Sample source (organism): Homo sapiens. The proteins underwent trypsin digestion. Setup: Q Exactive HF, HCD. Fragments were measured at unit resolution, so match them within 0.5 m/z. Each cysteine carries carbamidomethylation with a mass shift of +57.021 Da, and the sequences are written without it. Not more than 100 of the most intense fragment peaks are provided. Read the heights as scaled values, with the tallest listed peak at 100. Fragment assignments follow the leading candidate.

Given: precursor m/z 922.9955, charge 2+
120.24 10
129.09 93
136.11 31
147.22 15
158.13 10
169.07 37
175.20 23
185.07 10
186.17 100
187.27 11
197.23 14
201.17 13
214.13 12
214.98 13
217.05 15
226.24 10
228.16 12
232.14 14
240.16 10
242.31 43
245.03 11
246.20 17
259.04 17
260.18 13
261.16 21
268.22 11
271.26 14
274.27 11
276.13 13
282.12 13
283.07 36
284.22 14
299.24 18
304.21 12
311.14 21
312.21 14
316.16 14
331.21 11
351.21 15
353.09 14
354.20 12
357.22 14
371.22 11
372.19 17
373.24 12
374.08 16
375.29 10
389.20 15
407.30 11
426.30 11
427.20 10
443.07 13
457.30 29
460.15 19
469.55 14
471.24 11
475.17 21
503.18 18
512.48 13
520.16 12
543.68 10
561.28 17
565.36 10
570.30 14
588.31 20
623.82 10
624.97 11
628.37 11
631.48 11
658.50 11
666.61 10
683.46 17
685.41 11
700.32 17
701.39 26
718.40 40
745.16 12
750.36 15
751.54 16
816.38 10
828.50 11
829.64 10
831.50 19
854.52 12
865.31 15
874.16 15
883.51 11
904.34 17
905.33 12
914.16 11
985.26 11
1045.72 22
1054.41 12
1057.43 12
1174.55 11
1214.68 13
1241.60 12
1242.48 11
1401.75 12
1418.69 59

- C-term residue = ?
  K = lysine.

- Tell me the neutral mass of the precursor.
  Computed: 1843.976 Da. Method: (m/z − 1.00728) × 2.

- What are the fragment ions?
  147.22 y(1), 261.16 y(3), 389.20 y(4), 503.18 y(5), 631.48 y(6), 718.40 y(7), 831.50 y(8), 1045.72 y(10), 1174.55 y(11), 1418.69 y(13), 186.17 b(2), 299.24 b(3), 1214.68 b(11), 129.09 y(1)-H2O, 371.22 y(4)-H2O, 372.19 y(4)-NH3, 1401.75 y(13)-NH3, 169.07 b(2)-NH3, 282.12 b(3)-NH3, 883.51 b(8)-H2O, 158.13 a(2), 271.26 a(3), 914.16 p-H2O++, 120.24 F immonium

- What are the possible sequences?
  GQLKPFETLLSQNQGGK
Certainty: 99%

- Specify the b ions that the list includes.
  b2, b3 and b11.

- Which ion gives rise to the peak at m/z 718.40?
  The ion at m/z 718.40 is y(7), corresponding to the last 7 residues (SQNQGGK), charge 1+.

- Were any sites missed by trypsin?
  None.